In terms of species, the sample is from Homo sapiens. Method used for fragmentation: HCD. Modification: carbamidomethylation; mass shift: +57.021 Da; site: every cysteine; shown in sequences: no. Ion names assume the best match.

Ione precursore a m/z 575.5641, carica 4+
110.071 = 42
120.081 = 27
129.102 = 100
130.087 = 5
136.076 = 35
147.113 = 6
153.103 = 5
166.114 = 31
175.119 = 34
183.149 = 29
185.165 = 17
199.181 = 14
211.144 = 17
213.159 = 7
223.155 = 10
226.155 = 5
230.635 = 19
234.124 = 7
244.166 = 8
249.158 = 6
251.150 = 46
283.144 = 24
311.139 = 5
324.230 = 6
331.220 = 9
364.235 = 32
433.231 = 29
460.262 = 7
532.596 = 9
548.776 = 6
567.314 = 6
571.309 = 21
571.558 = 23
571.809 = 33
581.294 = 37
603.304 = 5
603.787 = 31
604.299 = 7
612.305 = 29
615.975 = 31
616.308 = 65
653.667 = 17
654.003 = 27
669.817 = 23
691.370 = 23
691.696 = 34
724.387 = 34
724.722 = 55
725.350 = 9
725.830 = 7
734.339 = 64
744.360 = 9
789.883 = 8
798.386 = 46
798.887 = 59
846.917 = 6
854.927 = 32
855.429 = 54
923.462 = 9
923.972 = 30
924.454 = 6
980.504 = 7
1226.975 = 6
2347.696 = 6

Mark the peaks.
* 110.071 = imm H
* 136.076 = imm Y
* 166.114 = y2(2+)
* 175.119 = y1
* 185.165 = int. VI-CO
* 211.144 = b2-NH3
* 213.159 = int. VI
* 223.155 = int. LH-CO
* 230.635 = y3(2+)
* 251.150 = int. LH
* 324.230 = b3-NH3
* 331.220 = y2
* 364.235 = int. ILH
* 433.231 = y6(2+)
* 460.262 = y3
* 532.596 = y12(3+)
* 571.309 = p-NH3(4+)
* 571.558 = p-NH3(4+) M+1
* 571.809 = p-NH3(4+) M+2
* 603.304 = y9-H2O(2+)
* 603.787 = y9-NH3(2+)
* 612.305 = y9(2+)
* 615.975 = y14(3+)
* 616.308 = y14(3+) M+1
* 653.667 = y15(3+)
* 654.003 = y15(3+) M+1
* 669.817 = y10(2+)
* 691.370 = y16(3+)
* 724.387 = y17(3+)
* 724.722 = y17(3+) M+1
* 725.830 = y11-NH3(2+)
* 734.339 = y11(2+)
* 798.386 = y12(2+)
* 798.887 = y12(2+) M+1
* 854.927 = y13(2+)
* 855.429 = y13(2+) M+1
* 923.462 = y14(2+)

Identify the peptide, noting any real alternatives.
KVILHLKEDQTEYLEERR [99%]

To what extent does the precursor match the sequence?
The calculated m/z is 575.5656, so the error is -2.6 ppm.

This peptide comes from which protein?
Heat shock protein HSP 90-alpha (HSP90AA1, P07900), residues 185 to 202; it is shared, with other genes numbering 2.

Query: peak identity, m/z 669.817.
Identity of m/z 669.817: y10(2+) - the last 10 residues (DQTEYLEERR), charge 2+.

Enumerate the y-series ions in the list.
y1, y2, y3, y6, y9, y10, y11, y12, y13, y14, y15, y16 and y17.